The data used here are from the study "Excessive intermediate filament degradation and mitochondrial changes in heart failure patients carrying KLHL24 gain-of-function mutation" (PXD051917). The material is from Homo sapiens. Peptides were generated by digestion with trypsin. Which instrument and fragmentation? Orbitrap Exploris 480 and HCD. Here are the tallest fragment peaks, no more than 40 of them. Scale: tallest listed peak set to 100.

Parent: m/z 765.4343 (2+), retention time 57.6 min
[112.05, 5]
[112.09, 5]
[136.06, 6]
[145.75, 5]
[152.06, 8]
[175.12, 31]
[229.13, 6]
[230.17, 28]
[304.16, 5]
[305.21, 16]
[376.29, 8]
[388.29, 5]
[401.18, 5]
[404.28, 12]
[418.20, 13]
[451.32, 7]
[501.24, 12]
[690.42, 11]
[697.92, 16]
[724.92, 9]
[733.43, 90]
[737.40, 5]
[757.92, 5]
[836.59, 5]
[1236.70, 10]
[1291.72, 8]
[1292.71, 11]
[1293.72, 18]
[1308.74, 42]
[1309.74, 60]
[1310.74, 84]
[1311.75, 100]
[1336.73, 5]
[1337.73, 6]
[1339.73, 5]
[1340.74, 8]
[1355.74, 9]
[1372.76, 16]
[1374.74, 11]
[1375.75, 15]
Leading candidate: (tmtpro)-VK(tmtpro)EM(ox)NER
Estimated confidence: very likely
Could also be: -
Formula: C52[13C]14H114N14[15N]4O20S
Theoretical neutral mass: 1528.8529 Da
Precursor error: +0.8 ppm
Matched intensity: 30%
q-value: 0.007
Stretches of unproven order: E3-M4
Ions assigned: 112.09 [Imm-R-NH3] | 175.12 [y(1)] | 304.16 [y(2)] | 305.21 [tag ion] | 376.29 [a(1)] | 401.18 [y(3)-NH3] | 404.28 [b(1)] | 418.20 [y(3)] | 501.24 [y(4)-CH4SO] | 733.43 [p-CH4SO++] | 836.59 [b(2)] | 1337.73 [b(6)-H2O] | 1355.74 [b(6)]